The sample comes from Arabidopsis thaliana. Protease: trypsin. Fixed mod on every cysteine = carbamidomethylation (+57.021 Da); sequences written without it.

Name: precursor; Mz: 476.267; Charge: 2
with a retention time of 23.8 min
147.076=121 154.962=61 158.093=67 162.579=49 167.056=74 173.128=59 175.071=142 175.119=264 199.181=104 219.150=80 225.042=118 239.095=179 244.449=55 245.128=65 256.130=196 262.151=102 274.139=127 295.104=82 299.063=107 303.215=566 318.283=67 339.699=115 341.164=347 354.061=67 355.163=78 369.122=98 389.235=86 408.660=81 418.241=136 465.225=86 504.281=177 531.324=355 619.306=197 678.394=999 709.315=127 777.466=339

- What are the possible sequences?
  SSVFLDKR (confidence 99%)

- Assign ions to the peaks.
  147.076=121[a2] 154.962=61[?] 158.093=67[y1-NH3] 162.579=49[?] 167.056=74[?] 173.128=59[?] 175.071=142[b2] 175.119=264[y1] 199.181=104[?] 219.150=80[?] 225.042=118[?] 239.095=179[?] 244.449=55[?] 245.128=65[?] 256.130=196[b3-H2O] 262.151=102[?] 274.139=127[b3] 295.104=82[?] 299.063=107[?] 303.215=566[y2] 318.283=67[?] 339.699=115[y5++] 341.164=347[?] 354.061=67[?] 355.163=78[?] 369.122=98[?] 389.235=86[y6++] 408.660=81[?] 418.241=136[y3] 465.225=86[?] 504.281=177[internal FLDK] 531.324=355[y4] 619.306=197[?] 678.394=999[y5] 709.315=127[?] 777.466=339[y6]

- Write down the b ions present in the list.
  b2 and b3.

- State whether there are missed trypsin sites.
  Total missed: 1 (after K7).

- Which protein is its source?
  Transcription factor HEC1 (HEC1, Q9FHA7), residues 76 to 83; it is shared, with other genes numbering 6.